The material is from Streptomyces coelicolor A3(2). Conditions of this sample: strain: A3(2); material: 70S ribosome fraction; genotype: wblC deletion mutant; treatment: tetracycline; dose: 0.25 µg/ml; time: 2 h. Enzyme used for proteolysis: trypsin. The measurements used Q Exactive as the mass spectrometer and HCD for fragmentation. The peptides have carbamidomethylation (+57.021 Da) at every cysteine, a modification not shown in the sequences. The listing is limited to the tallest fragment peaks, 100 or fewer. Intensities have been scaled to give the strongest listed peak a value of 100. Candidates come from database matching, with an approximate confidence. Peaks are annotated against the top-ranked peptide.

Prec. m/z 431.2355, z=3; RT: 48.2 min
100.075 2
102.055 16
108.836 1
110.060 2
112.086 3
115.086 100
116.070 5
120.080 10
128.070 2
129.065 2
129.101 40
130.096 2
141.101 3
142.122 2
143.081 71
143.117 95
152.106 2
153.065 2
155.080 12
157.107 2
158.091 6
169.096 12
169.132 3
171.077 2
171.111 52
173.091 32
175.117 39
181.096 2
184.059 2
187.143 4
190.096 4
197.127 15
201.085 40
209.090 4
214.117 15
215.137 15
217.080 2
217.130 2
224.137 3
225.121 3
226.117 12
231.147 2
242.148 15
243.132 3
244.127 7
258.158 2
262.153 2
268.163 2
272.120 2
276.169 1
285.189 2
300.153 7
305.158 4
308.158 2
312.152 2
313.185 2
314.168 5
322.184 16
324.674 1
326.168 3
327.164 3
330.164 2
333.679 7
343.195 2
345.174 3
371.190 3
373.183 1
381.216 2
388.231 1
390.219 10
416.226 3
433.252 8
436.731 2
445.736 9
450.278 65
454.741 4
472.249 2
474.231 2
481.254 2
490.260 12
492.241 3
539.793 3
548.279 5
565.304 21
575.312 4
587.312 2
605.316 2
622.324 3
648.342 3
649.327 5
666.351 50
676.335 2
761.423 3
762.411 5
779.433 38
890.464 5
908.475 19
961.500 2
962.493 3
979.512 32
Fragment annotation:
y1+ +R: 175.12
y2+ +F: 322.18
y3+ +K: 450.28
y4+ +D: 565.30
y5+ +T: 666.35
y5++: 333.68
y6+ +L: 779.43
y6++: 390.22
y7+ +E: 908.48
y7++: 454.74
y8+ +A: 979.51
y8++: 490.26
y9++ +V: 539.79
y10++ +A: 575.31
b2+ +AA: 143.08
b3+ +A: 214.12
b4+ +V: 313.19
y1-H2O+: 157.11
y1-NH3+: 158.09
y2-NH3+: 305.16
y3-NH3+: 433.25
y3-NH3++: 217.13
y4-NH3+: 548.28
y5-H2O+: 648.34
y5-NH3+: 649.33
y5-H2O++: 324.67
y6-H2O+: 761.42
y6-NH3+: 762.41
y6-H2O++: 381.22
y7-H2O+: 890.46
y7-H2O++: 445.74
y8-H2O+: 961.50
y8-NH3+: 962.49
y8-H2O++: 481.25
a2+: 115.09
a4+: 285.19
internal-AV-CO: 143.12
internal-AV: 171.11
internal-AE-CO: 173.09
internal-LT-CO: 187.14
internal-LT-H2O: 197.13
internal-AE: 201.09
internal-LT: 215.14
internal-TD: 217.08
internal-EL-H2O: 225.12
internal-AAV: 242.15
internal-EL: 243.13
internal-DK: 244.13
internal-KF: 276.17
internal-VAE: 300.15
internal-LTD-H2O: 312.15
internal-AEL: 314.17
internal-TDK-H2O: 327.16
internal-LTD: 330.16
internal-TDK: 345.17
internal-AVAE: 371.19
internal-TDKF: 492.24
immonium E: 102.06
immonium R-NH3: 112.09
immonium F: 120.08
Peptide: AAAVAELTDKFR (high)
Mods: none | Calculated monoisotopic mass: 1290.6932 Da | Bonds covered: 10 of 11 | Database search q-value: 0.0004 | Source protein: Large ribosomal subunit protein uL10 (rplJ, P41103) | Location: 7-18 | Taxon: Streptomyces coelicolor | Observed mass: 1290.685 Da | Residues the ladder does not order: none